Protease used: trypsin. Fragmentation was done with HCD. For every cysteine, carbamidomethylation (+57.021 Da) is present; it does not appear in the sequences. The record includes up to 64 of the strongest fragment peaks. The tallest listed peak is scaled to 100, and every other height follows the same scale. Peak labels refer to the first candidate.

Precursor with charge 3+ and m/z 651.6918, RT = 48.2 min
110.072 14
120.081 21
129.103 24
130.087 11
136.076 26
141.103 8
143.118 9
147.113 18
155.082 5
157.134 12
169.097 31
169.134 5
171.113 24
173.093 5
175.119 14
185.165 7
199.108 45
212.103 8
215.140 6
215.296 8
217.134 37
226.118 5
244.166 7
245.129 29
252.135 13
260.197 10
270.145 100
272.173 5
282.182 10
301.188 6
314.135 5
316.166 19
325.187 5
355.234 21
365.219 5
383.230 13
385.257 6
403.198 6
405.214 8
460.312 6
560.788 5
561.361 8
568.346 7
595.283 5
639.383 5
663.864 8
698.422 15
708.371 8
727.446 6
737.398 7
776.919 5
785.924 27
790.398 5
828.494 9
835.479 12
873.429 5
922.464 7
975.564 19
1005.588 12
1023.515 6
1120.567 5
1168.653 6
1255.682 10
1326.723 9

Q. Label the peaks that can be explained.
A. y1 = 147.113, y2 = 260.197, y4 = 460.312, y5 = 561.361, y6 = 698.422, y7 = 835.479, y9 = 1005.588, y10 = 1168.653, y11 = 1255.682, y12 = 1326.723, y12 2+ = 663.864, y13 2+ = 737.398, y14 2+ = 785.924, b2 = 199.108, b3 = 270.145, b4 = 383.230, y1-H2O = 129.103, y1-NH3 = 130.087, y14-H2O 2+ = 776.919, b3-H2O = 252.135, b4-H2O = 365.219, a2 = 171.113, a4 = 355.234, internal-PA-CO = 141.103, internal-PA = 169.097, internal-PF-CO = 217.134, internal-PF = 245.129, internal-PAI = 282.182, internal-PFA = 316.166, internal-PFAS = 403.198, Imm-H = 110.072, Imm-F = 120.081, Imm-Y = 136.076

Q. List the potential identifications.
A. TPAIPFASYGLHHTSLLK
Confidence in the match: 99%

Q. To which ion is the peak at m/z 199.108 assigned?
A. The peak at m/z 199.108 is b2: the first 2 residues (TP), charge 1+.

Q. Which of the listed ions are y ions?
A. y1, y2, y4, y5, y6, y7, y9, y10, y11, y12, y13 and y14.

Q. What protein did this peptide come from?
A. Sphingomyelin phosphodiesterase 4 (SMPD4, Q9NXE4, Homo sapiens), residues 260 to 277.

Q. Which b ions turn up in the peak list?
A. b2, b3 and b4.